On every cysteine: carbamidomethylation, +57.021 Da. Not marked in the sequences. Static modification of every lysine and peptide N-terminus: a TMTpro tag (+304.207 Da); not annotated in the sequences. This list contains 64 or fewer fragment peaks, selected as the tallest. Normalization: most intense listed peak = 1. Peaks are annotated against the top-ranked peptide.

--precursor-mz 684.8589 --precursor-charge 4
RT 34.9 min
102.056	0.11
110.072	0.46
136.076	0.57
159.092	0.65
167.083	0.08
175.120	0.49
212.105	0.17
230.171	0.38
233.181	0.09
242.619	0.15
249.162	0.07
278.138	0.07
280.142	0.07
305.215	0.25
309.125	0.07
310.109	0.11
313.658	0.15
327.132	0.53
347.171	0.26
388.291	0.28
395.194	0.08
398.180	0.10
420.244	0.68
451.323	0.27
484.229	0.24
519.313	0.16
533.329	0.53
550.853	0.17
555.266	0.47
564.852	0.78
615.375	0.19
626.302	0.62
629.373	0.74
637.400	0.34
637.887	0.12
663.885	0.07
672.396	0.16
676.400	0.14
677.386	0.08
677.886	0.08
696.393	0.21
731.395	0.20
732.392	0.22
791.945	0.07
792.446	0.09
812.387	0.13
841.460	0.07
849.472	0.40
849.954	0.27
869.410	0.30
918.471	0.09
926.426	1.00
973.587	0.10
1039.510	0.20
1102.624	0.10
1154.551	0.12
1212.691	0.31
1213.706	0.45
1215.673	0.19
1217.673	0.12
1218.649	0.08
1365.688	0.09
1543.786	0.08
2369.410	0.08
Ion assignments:
| m/z | ion |
|---|---|
| 102.06 | immonium E |
| 110.07 | immonium H |
| 136.08 | immonium Y |
| 159.09 | immonium W |
| 175.12 | y1 |
| 212.11 | internal NP |
| 242.62 | y4++ |
| 278.14 | y5++ |
| 280.14 | internal AAH |
| 305.22 | intact tag |
| 313.66 | y6++ |
| 327.13 | internal PND |
| 347.17 | y3 |
| 398.18 | y7-NH3++ |
| 420.24 | b1 |
| 484.23 | y4 |
| 533.33 | b2 |
| 555.27 | y5 |
| 564.85 | b4++ |
| 626.30 | y6 |
| 629.37 | b5++ |
| 676.40 | internal KEN |
| 677.39 | b6-H2O++ |
| 677.89 | b6-NH3++ |
| 696.39 | b3 |
| 791.95 | b8++ |
| 792.45 | b8++ isotope |
| 812.39 | y7 |
| 869.41 | y8 |
| 926.43 | y9 |
| 1039.51 | y10 |
| 1154.55 | y11 |
Peptide candidates:
1. DLYKENPNDLGGWAAHGDR (99%)
Molecular formula: C108[13C]14H184N30[15N]4O37
Calculated monoisotopic mass: 2735.3913 Da
Intensity explained: 66%
Protein match: Reticulon-3 (Rtn3, Q9ES97)
Location: 250-268
Protein's organism: Mus musculus
Measured neutral mass: 2735.406 Da

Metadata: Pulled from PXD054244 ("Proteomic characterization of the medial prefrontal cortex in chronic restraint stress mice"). The material is from Mus musculus. Conditions of this sample: material: medial prefrontal cortex. Digestion enzyme: trypsin. Analysis was carried out on Orbitrap Fusion Lumos.